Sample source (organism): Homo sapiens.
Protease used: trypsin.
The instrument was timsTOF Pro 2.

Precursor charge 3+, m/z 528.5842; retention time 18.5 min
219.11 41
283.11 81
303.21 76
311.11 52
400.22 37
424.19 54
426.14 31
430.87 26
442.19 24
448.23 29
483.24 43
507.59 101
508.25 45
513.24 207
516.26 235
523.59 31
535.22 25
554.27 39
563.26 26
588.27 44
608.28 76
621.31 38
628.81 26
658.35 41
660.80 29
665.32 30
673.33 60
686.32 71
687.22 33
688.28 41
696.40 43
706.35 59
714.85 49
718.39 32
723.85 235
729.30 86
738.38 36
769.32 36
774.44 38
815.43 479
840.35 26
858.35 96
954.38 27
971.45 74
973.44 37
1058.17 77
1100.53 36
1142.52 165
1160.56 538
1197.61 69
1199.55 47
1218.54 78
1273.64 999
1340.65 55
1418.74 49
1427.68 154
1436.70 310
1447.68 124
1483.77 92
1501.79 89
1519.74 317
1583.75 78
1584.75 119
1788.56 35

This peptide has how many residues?
13 residues.

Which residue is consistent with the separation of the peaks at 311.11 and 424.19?
The match is leucine or isoleucine (L/I): gap 113.08, residue mass 113.08.

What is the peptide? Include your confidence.
M(ox)YLETDPSGRDKR 99%

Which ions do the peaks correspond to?
303.21 is y2, 718.39 is y6, 815.43 is y7, 516.26 is y9++, 1160.56 is y10, 1273.64 is y11, 1436.70 is y12, 311.11 is b2, 424.19 is b3, 769.32 is b6, 400.22 is y3-H2O, 628.81 is y11-NH3++, 535.22 is b4-H2O, 283.11 is a2, 1583.75 is precursor, 513.24 is int PSGRD, 1584.75 is precursor 13C

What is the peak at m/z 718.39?
m/z 718.39 is y6: the last 6 residues (SGRDKR), charge 1+.

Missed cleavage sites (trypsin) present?
Number missed: 2, directly after R10 and K12.

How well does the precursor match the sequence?
Calculation gives m/z 528.5876, hence an error of -6.4 ppm.